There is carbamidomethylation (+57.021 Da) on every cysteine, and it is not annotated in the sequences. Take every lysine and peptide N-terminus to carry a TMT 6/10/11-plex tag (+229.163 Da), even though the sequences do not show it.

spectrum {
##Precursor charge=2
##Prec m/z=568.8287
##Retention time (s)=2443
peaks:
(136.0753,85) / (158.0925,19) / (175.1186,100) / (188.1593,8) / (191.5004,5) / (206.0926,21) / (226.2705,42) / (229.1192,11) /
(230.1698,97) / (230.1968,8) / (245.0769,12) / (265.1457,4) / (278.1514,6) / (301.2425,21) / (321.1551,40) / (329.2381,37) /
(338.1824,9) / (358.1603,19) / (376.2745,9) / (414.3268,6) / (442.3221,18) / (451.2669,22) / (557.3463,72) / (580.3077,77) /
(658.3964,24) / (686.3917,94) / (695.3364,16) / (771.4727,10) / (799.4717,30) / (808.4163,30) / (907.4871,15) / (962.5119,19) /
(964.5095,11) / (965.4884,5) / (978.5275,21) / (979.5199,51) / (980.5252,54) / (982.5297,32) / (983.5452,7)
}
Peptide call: VIDEIYR
Assignment confidence: medium, 70%
Runners-up: VLDELYR [very low, 30%]
The sequence fits with Ile and with Leu.
Observed mass: 1135.643 Da
Fragment annotation (best match): 136.0753 [imm(Y)], 158.0925 [y1-NH3], 175.1186 [y1], 229.1192 [internal ID], 230.1698 [cleaved tag], 245.0769 [internal DE], 301.2425 [a1], 321.1551 [y2-NH3], 329.2381 [b1], 338.1824 [y2], 358.1603 [internal IDE], 414.3268 [a2], 442.3221 [b2], 451.2669 [y3], 557.3463 [b3], 580.3077 [y4], 658.3964 [a4], 686.3917 [b4], 695.3364 [y5], 799.4717 [b5], 808.4163 [y6]

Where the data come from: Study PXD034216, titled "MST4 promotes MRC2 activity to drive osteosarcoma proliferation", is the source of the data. The sample was obtained from Homo sapiens. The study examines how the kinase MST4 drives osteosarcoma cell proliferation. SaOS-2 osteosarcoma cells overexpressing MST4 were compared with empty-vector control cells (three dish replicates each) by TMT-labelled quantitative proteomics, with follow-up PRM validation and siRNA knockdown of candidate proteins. Sample details: strain: SaOS-2; material: osteosarcoma cells; tmt mix: MST4 overexpression and empty vector control, three replicates each. Protease: trypsin. Fragment spectra were generated by HCD and measured on Orbitrap Fusion.